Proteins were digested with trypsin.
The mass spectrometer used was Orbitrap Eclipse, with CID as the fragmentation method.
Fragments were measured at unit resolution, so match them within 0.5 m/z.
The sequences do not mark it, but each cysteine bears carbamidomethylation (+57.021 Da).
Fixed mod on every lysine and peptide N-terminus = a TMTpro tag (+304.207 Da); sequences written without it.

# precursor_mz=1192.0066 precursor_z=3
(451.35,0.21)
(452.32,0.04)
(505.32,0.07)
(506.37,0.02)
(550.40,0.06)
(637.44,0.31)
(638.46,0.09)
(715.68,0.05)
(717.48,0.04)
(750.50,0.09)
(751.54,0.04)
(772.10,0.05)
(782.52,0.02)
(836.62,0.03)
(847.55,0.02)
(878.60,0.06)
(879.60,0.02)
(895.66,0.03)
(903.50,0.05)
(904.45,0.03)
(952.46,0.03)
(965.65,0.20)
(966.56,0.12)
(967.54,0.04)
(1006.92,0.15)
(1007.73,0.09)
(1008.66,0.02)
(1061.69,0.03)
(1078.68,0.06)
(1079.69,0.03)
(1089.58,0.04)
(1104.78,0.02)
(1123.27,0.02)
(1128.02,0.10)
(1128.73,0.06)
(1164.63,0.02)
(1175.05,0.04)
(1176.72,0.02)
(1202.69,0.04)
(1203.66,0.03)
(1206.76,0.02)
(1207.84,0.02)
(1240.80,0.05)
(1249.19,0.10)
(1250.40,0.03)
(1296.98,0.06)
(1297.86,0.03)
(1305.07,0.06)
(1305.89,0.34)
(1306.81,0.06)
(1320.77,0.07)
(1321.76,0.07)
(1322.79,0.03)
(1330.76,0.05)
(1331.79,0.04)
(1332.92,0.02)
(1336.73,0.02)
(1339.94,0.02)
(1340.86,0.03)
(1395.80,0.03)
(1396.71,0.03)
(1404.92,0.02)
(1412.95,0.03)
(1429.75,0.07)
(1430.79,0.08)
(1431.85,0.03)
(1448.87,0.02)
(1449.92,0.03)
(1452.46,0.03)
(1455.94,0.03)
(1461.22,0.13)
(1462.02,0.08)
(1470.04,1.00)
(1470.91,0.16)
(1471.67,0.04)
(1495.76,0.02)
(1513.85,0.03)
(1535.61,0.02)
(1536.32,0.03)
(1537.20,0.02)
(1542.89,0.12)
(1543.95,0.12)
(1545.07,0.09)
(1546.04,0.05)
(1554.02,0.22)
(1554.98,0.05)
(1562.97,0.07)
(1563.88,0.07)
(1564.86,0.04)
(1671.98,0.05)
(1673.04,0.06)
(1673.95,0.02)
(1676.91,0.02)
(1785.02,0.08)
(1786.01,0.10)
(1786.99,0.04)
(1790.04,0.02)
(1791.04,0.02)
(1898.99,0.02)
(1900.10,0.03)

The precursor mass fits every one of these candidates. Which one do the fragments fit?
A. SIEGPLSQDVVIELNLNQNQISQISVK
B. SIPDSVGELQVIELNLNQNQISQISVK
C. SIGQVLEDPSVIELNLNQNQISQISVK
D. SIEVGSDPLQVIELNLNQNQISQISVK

Select B (SIPDSVGELQVIELNLNQNQISQISVK). The b and y ions that match come to 23 for A, 27 for B, 23 for C and 25 for D.

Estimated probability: 99%
Ion assignments:
| m/z | ion |
|---|---|
| 451.35 | y1 |
| 452.32 | y1 iso1 |
| 505.32 | b2 |
| 506.37 | b2 iso1 |
| 550.40 | y2 |
| 637.44 | y3 |
| 638.46 | y3 iso1 |
| 717.48 | b4 |
| 750.50 | y4 |
| 751.54 | y4 iso1 |
| 836.62 | b13^2 |
| 878.60 | y5 |
| 879.60 | y5 iso1 |
| 895.66 | y13^2 |
| 903.50 | b6 |
| 904.45 | b6 iso1 |
| 965.65 | y6 |
| 966.56 | y6 iso1 |
| 1006.92 | b16^2 |
| 1078.68 | y7 |
| 1079.69 | y7 iso1 |
| 1089.58 | b8 |
| 1128.02 | b18^2 |
| 1202.69 | b9 |
| 1203.66 | b9 iso1 |
| 1206.76 | y8 |
| 1207.84 | y8 iso1 |
| 1320.77 | y9 |
| 1321.76 | y9 iso1 |
| 1330.76 | b10 |
| 1331.79 | b10 iso1 |
| 1429.75 | b11 |
| 1430.79 | y10-H2O |
| 1448.87 | y10 |
| 1535.61 | y25^2 |
| 1542.89 | b12 |
| 1543.95 | b12 iso1 |
| 1562.97 | y11 |
| 1563.88 | y11 iso1 |
| 1671.98 | b13 |
| 1673.04 | b13 iso1 |
| 1785.02 | b14 |
| 1786.01 | b14 iso1 |
| 1790.04 | y13 |
| 1791.04 | y13 iso1 |
| 1898.99 | b15 |
| 1900.10 | b15 iso1 |